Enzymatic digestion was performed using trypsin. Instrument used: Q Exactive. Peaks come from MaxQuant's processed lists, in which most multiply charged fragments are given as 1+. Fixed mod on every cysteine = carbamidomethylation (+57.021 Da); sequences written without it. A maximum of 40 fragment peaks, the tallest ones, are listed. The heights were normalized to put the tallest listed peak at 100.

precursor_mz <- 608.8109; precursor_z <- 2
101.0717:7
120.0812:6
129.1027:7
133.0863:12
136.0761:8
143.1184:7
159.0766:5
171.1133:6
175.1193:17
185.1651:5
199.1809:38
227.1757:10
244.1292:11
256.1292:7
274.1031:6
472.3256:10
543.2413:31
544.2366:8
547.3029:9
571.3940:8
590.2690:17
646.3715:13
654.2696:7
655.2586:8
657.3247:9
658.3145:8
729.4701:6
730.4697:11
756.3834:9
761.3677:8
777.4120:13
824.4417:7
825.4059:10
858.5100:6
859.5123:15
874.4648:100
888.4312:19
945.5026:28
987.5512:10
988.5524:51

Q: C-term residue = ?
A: R, arginine.

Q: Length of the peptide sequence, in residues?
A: It has 11 residues.

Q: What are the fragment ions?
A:
Imm-Q 101.0717
y(1) 175.1193
a(3) 244.1292
y(4) 547.3029
y(5) 646.3715
y(6) 777.4120
y(7) 874.4648
y(8) 945.5026

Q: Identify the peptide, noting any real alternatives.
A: DGVAPMVQMIR (99%)

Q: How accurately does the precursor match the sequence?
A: The calculated m/z equals 608.8125; accordingly, the error equals -2.6 ppm.